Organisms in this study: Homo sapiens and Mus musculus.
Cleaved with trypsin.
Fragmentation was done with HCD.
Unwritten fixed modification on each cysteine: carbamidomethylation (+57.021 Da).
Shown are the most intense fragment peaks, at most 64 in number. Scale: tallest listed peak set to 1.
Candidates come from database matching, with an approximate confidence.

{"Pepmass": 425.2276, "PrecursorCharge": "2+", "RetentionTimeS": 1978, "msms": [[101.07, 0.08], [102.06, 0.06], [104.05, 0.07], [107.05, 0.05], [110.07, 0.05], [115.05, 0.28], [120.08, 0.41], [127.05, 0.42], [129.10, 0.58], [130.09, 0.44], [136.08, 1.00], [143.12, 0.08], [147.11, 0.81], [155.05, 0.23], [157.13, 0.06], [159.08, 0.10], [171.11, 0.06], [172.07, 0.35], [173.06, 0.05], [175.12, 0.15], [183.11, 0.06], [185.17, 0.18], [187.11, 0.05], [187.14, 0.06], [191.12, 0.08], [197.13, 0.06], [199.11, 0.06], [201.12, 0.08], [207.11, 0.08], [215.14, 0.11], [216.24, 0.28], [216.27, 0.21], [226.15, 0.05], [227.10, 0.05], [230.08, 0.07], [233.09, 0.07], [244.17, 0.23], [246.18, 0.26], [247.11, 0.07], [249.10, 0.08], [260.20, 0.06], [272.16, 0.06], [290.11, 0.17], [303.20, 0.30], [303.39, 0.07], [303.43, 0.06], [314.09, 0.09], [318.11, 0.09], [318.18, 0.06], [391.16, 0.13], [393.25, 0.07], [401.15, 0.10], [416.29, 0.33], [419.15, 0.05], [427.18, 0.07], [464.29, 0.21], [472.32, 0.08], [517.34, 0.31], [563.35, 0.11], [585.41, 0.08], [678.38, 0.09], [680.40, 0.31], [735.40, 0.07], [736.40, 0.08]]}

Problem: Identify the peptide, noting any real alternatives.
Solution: GGGDVAFVK
Estimated confidence: 99%
Next best: n/a

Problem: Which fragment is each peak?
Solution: b2 = 115.05; immonium F = 120.08; y1-H2O = 129.10; y1-NH3 = 130.09; y1 = 147.11; b3 = 172.07; int(GGD) = 230.08; y2 = 246.18; int(VAF) = 318.18; y3 = 393.25; y4 = 464.29; y5 = 563.35; y6 = 678.38; y7 = 735.40

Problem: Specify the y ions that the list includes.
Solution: y1, y2, y3, y4, y5, y6 and y7.

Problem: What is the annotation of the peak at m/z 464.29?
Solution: The peak at m/z 464.29 is assigned to y4, which represents the last 4 residues (AFVK), charge 1+.

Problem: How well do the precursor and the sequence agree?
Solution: Expected m/z 425.2269; deviation +1.7 ppm.